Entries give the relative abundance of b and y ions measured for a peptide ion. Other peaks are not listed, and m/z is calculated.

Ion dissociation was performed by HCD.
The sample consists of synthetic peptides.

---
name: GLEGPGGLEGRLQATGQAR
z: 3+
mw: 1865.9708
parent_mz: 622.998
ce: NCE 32
mz: [171.11, 175.12, 300.16, 357.18, 431.24, 454.23, 511.25, 529.30, 532.28, 593.82, 603.32, 650.36, 668.35, 678.87, 707.38, 731.38, 747.39, 755.91, 784.42, 844.46, 848.94]
h: [20, 2, 2, 2, 1, 1, 1, 19, 2, 22, 4, 15, 2, 28, 48, 2, 6, 82, 100, 1, 50]
ion: ["b2", "y1", "b3", "b4", "y4", "b5", "b6", "y10²⁺", "y5", "y11²⁺", "y6", "y12²⁺", "b14²⁺", "y13²⁺", "y14²⁺", "y7", "b16²⁺", "y15²⁺", "y16²⁺", "y8", "y17²⁺"]

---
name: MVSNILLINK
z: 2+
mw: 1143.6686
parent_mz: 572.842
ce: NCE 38
mz: [147.11, 231.12, 261.16, 318.15, 374.24, 432.19, 487.32, 600.41, 713.49, 827.53, 914.57, 1013.64]
h: [36, 55, 100, 11, 57, 6, 54, 43, 13, 8, 48, 8]
ion: ["y1", "b2", "y2", "b3", "y3", "b4", "y4", "y5", "y6", "y7", "y8", "y9"]

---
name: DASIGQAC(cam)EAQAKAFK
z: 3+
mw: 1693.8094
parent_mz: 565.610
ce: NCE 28
mz: [147.11, 187.07, 274.10, 294.18, 365.22, 382.23, 493.31, 526.76, 562.28, 564.35, 626.31, 654.82, 692.41, 711.36, 754.88, 763.45, 892.49, 1052.52, 1123.56]
h: [9, 23, 19, 5, 6, 1, 3, 5, 15, 4, 7, 100, 3, 26, 43, 6, 4, 6, 6]
ion: ["y1", "b2", "b3", "y2", "y3", "y7²⁺", "y4", "y9²⁺", "y10²⁺", "y5", "y11²⁺", "y12²⁺", "y6", "y13²⁺", "y14²⁺", "y7", "y8", "y9", "y10"]

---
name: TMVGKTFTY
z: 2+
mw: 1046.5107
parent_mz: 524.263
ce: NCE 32
mz: [182.08, 233.10, 283.13, 332.16, 408.22, 430.20, 517.28, 531.24, 618.33, 659.34, 716.36, 765.40, 815.43, 866.44, 946.47]
h: [33, 87, 25, 8, 2, 3, 16, 4, 3, 15, 70, 6, 100, 3, 6]
ion: ["y1", "b2", "y2", "b3", "y7²⁺", "y3", "b5", "y4", "b6", "y5", "y6", "b7", "y7", "b8", "y8"]

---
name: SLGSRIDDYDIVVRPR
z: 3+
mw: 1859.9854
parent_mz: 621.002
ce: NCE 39
mz: [175.12, 201.12, 258.14, 264.17, 272.17, 313.71, 370.25, 428.27, 501.28, 509.30, 527.34, 566.81, 624.32, 626.41, 680.86, 729.39, 739.49, 802.43, 830.94, 844.42, 1122.51]
h: [60, 37, 12, 7, 30, 9, 100, 7, 9, 24, 18, 14, 11, 16, 12, 18, 7, 5, 6, 49, 57]
ion: ["y1", "b2", "b3", "y4²⁺", "y2", "y5²⁺", "y6²⁺", "y3", "b5", "y8²⁺", "y4", "y9²⁺", "y10²⁺", "y5", "y11²⁺", "b7", "y6", "y13²⁺", "y14²⁺", "b8", "b10"]

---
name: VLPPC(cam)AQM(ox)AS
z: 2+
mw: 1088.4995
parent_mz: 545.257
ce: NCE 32
mz: [106.05, 177.09, 213.16, 324.12, 638.33, 766.39, 780.30, 877.35, 913.43]
h: [47, 45, 87, 24, 11, 22, 8, 100, 23]
ion: ["y1", "y2", "b2", "y3", "b6", "b7", "y7", "y8", "b8"]

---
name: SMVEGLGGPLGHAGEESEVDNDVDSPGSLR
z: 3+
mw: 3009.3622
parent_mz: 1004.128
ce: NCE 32
mz: [175.12, 219.08, 288.20, 318.15, 375.24, 432.26, 447.19, 504.21, 529.31, 616.34, 637.30, 674.32, 701.83, 731.37, 830.44, 941.48, 945.46, 976.44, 1006.94, 1035.45, 1059.51, 1135.56, 1140.51, 1140.52, 1169.03, 1174.53, 1197.54, 1198.02, 1206.59, 1254.09, 1263.61, 1273.60, 1282.60, 1347.12, 1392.66, 1396.65, 1402.64, 1489.68, 1521.70, 1608.73, 1618.72, 1737.77, 1747.76, 1804.78, 1875.82]
h: [12, 83, 3, 25, 4, 4, 6, 9, 43, 100, 2, 3, 1, 47, 35, 1, 18, 1, 7, 8, 30, 2, 11, 11, 12, 36, 32, 38, 3, 6, 2, 19, 18, 10, 3, 6, 6, 7, 2, 1, 5, 2, 1, 9, 5]
ion: ["y1", "b2", "y2", "b3", "y3", "y4", "b4", "b5", "y5", "y6", "y12²⁺", "b7", "y13²⁺", "y7", "y8", "b10", "y9", "b20²⁺", "y19²⁺", "y20²⁺", "y10", "b12", "b23²⁺", "y22²⁺", "y23²⁺", "y11", "y24²⁺", "b24²⁺", "b13", "y25²⁺", "b14", "y12", "y26²⁺", "y27²⁺", "b15", "y28²⁺", "y13", "y14", "b16", "b17", "y15", "b18", "y16", "y17", "y18"]

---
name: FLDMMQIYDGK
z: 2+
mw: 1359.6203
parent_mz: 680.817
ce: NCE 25
mz: [147.11, 204.13, 261.16, 319.16, 376.19, 482.22, 507.23, 595.31, 607.28, 638.27, 723.37, 766.33, 854.41, 879.41, 985.45, 1042.47, 1100.48, 1213.56]
h: [2, 7, 26, 8, 28, 16, 4, 11, 3, 3, 17, 4, 26, 4, 19, 1, 100, 9]
ion: ["y1", "y2", "b2", "y3", "b3", "y4", "b4", "y5", "y10²⁺", "b5", "y6", "b6", "y7", "b7", "y8", "b8", "y9", "y10"]

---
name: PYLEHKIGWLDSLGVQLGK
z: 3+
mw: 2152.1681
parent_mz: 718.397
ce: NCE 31
mz: [147.11, 204.13, 261.12, 317.22, 503.25, 562.80, 601.37, 619.34, 640.31, 676.85, 757.44, 801.48, 825.97, 854.96, 916.51, 918.99, 938.51, 947.03, 1028.56, 1272.69]
h: [100, 51, 89, 38, 30, 37, 77, 42, 31, 40, 62, 58, 66, 39, 78, 47, 36, 98, 58, 35]
ion: ["y1", "y2", "b2", "y3", "b4", "b9²⁺", "y6", "b10²⁺", "b5", "b11²⁺", "y14²⁺", "y8", "y15²⁺", "b15²⁺", "y9", "b16²⁺", "b8", "y17²⁺", "y18²⁺", "y12"]

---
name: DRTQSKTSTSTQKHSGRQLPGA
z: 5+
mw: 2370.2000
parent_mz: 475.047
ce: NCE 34
mz: [147.08, 244.13, 251.12, 272.14, 294.64, 357.21, 358.69, 373.18, 409.21, 427.23, 452.73, 456.24, 461.75, 501.24, 503.25, 529.60, 546.77, 552.62, 558.61, 588.27, 589.82, 595.32, 597.29, 624.33, 629.65, 640.35, 661.32, 672.34, 683.86, 700.70, 710.03, 716.37, 725.37, 734.39, 785.43, 817.42, 922.49]
h: [5, 100, 2, 11, 2, 2, 8, 7, 46, 3, 16, 3, 5, 35, 10, 10, 3, 2, 3, 46, 3, 3, 3, 4, 8, 6, 8, 17, 6, 5, 12, 28, 17, 8, 5, 2, 3]
ion: ["y2", "y3", "b4²⁺", "b2", "b5²⁺", "y4", "b6²⁺", "b3", "b7²⁺", "y12³⁺", "b8²⁺", "y13³⁺", "y9²⁺", "b4", "b9²⁺", "b14³⁺", "b10²⁺", "y16³⁺", "b15³⁺", "b5", "y11²⁺", "y17³⁺", "b11²⁺", "y18³⁺", "b17³⁺", "y12²⁺", "b12²⁺", "b18³⁺", "y13²⁺", "y20³⁺", "b19³⁺", "b6", "b13²⁺", "y14²⁺", "y8", "b7", "y9"]

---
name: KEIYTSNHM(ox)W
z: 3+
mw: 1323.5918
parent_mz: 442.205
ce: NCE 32
mz: [205.10, 258.14, 352.13, 371.23, 489.19, 534.29, 603.23, 690.27, 836.41]
h: [36, 41, 24, 100, 24, 51, 20, 18, 15]
ion: ["y1", "b2", "y2", "b3", "y3", "b4", "y4", "y5", "b7"]

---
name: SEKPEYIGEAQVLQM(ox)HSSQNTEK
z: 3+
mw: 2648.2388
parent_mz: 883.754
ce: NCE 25
mz: [147.11, 173.09, 345.18, 442.23, 491.25, 659.81, 666.33, 706.34, 734.34, 793.37, 847.42, 873.41, 901.92, 958.46, 1039.99, 1104.52, 1104.52, 1153.04, 1217.09, 1252.07, 1318.61, 1444.73]
h: [5, 3, 9, 3, 5, 5, 3, 5, 4, 4, 6, 3, 16, 10, 5, 3, 3, 100, 5, 4, 3, 3]
ion: ["y1", "b3²⁺", "b3", "b4", "y4", "y11²⁺", "b12²⁺", "y6", "b6", "y7", "b7", "y15²⁺", "y16²⁺", "y17²⁺", "y18²⁺", "y19²⁺", "b10", "y20²⁺", "y21²⁺", "b22²⁺", "y11", "b13"]

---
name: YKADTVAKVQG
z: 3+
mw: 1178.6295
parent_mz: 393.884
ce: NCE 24
mz: [204.10, 239.62, 251.65, 290.14, 292.17, 301.19, 303.17, 339.68, 363.20, 375.20, 431.26, 478.23, 488.78, 502.30, 508.79, 552.81, 579.28, 601.37, 678.35, 749.38, 877.48]
h: [7, 2, 4, 7, 5, 4, 20, 2, 2, 1, 10, 5, 3, 100, 4, 2, 49, 5, 6, 2, 1]
ion: ["y2", "b4²⁺", "y5²⁺", "b5²⁺", "b2", "y6²⁺", "y3", "b6²⁺", "b3", "b7²⁺", "y4", "b4", "b9²⁺", "y5", "y10²⁺", "b10²⁺", "b5", "y6", "b6", "b7", "b8"]